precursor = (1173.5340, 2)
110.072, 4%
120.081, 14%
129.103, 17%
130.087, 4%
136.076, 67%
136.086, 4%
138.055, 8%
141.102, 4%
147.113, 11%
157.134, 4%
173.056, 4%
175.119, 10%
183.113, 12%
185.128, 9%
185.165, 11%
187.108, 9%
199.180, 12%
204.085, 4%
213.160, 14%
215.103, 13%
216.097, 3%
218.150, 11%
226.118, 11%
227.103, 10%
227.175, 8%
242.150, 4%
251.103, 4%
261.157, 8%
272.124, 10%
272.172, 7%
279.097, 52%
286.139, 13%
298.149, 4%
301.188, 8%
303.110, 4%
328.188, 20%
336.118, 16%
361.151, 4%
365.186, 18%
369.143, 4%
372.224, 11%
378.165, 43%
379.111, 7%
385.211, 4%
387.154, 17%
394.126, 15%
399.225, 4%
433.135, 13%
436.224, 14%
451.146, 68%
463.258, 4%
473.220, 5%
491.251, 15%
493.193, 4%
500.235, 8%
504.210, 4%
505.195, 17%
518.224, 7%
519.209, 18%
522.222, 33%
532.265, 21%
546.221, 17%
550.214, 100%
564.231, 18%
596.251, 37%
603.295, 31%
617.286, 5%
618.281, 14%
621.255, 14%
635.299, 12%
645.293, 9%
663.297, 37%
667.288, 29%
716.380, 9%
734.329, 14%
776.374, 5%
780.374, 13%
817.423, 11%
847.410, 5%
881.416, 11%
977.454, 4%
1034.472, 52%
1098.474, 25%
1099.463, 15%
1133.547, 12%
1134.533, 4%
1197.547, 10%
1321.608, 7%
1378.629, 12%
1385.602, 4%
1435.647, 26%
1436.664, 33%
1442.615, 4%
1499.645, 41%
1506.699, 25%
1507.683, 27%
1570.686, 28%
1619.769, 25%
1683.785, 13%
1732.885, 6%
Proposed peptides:
1. GDYDVIIAGGGMVGC(cam)TLAC(cam)AM(ox)AK | almost certain, 99%
Mods: carbamidomethylation on C15, carbamidomethylation on C19 and oxidation on M21; Elemental formula: C97H160N26O33S4; Monoisotopic mass: 2345.0524 Da; Mass error: +0.4 ppm; Intensity explained: 63%; Backbone bonds with an ion: 19 of 22; Measured neutral mass: 2345.053 Da; Order not fixed by the main ion series: G1-D2, G11-M12, G14-C15
Matched peaks:
129.103,y1-H2O
130.087,y1-NH3
136.076,imm(Y)
147.113,y1
173.056,b2
218.150,y2
242.150,internal IAG
301.188,y3-CH4SO
303.110,internal AC(cam)A
328.188,internal DVI
336.118,b3
365.186,y3
372.224,y4-CH4SO
378.165,internal YDV
379.111,internal C(cam)AM(ox)
394.126,internal DYD
433.135,b4-H2O
436.224,y4
451.146,b4
491.251,internal YDVI
493.193,internal DYDV
522.222,a5
550.214,b5
596.251,y5
603.295,y6-CH4SO
635.299,a6
645.293,b6-H2O
663.297,b6
667.288,y6
716.380,y7-CH4SO
776.374,b7
780.374,y7
817.423,y8-CH4SO
847.410,b8
881.416,y8
977.454,y9-CH4SO
1034.472,y10-CH4SO
1098.474,y10
1133.547,y11-CH4SO
1197.547,y11
1321.608,y13-CH4SO
1378.629,y14-CH4SO
1385.602,y13
1435.647,y15-CH4SO
1442.615,y14
1499.645,y15
1570.686,y16
1619.769,y17-CH4SO
1683.785,y17

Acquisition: Species in the dataset: Spodoptera frugiperda and Trichoplusia ni. Experimental condition: strain: Sf21; material: cells; extract: tryptic peptides, high pH reversed-phase prefractionated; method: MaxQuant Andromeda peak list, HCD FTMS. Protease for the digest: trypsin. Processing: isotope clusters collapsed and converted to charge 1; other peaks left as measured.